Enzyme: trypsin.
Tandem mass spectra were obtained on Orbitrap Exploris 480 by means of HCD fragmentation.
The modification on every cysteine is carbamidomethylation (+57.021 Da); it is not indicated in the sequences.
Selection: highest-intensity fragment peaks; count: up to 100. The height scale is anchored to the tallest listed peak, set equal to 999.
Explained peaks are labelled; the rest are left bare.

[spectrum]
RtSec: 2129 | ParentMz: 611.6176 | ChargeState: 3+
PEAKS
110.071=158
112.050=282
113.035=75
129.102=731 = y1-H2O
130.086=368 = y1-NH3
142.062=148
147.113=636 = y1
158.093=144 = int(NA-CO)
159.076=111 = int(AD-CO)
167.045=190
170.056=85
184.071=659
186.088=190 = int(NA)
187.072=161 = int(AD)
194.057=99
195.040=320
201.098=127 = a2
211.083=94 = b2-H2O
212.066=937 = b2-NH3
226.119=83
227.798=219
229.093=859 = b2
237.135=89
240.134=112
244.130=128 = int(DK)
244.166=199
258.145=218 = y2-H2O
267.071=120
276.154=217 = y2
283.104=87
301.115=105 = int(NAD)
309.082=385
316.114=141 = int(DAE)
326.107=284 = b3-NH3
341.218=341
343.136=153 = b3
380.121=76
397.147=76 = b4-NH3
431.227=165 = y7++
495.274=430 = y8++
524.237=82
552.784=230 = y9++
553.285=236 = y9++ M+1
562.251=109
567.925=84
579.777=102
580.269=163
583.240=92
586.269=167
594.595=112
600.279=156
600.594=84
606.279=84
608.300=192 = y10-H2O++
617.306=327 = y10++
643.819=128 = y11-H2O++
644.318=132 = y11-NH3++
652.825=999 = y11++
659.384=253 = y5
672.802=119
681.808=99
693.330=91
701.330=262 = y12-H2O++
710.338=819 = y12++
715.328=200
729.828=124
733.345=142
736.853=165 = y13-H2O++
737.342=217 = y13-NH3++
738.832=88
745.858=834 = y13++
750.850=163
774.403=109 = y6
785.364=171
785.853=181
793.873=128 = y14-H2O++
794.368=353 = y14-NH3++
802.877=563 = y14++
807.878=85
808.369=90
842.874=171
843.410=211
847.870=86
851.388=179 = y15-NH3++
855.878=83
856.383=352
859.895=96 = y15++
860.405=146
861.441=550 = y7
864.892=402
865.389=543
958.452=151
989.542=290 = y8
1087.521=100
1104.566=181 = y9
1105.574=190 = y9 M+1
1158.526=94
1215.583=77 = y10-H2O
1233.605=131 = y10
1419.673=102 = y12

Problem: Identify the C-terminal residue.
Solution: K, that is, lysine.

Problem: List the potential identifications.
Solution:
#1 NNNADAEDKSDRNLEK, probability 0.99

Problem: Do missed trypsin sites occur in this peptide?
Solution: After K9 and R12; 2 in total.